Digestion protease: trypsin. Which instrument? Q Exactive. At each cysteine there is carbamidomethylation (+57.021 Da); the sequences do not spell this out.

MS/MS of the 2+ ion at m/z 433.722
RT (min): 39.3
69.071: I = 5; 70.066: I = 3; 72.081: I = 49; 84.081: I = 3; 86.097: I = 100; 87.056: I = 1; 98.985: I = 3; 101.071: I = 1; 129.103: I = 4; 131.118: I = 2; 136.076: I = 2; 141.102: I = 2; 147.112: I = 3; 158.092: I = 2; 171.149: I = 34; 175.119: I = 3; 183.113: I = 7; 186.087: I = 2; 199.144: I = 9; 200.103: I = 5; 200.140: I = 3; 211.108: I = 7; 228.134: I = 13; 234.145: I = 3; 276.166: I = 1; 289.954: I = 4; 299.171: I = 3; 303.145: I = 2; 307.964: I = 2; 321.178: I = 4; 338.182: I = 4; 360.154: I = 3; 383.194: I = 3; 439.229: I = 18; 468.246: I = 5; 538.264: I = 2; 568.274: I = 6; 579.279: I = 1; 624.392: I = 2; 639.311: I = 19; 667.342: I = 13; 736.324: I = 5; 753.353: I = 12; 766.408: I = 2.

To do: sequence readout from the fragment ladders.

For the precursor at m/z 433.722 in charge state 2+, the neutral mass is 865.429 Da.

y ions read from the C-terminal end; the starting point is water plus a proton (19.018):
y2 276.166: +257.148 = perhaps E + K, or R + T (order unknown)
y3 439.229: +163.063 = Y
y4 568.274: +129.045 = E
y5 639.311: +71.037 = A
y6 753.353: +114.042 = N
Gap from the last y ion to MH+: 113.08 = L/I

b series read N-terminus first; origin at a proton (1.007):
b2 228.134: +227.127 = perhaps A + R, or L/I + N, or Q + V (order unknown)
b3 299.171: +71.037 = A

That gives LNAEY{257.148}; these steps do not settle the rest. I and L are not distinguished.

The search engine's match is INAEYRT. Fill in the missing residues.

RT accounts for the 257.148 gap (calc. 257.149).
Its calculated mass is 865.429 Da, and the precursor gives 865.429.

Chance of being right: 0.99
Peak labels: 86.097: imm. L/I, 87.056: imm. N, 136.076: imm. Y, 158.092: internal-NA-CO, 186.087: internal-NA, 200.140: a2, 211.108: b2-NH3, 228.134: b2, 276.166: y2, 299.171: b3, 439.229: y3, 568.274: y4, 639.311: y5, 736.324: y6-NH3, 753.353: y6
Likely also present: VVAQFSSK, 2+, precursor 433.24. Ions: 147.112: y1, 199.144: b2, 234.145: y2, 321.178: y3, 468.246: y4, 667.342: y6, 766.408: y7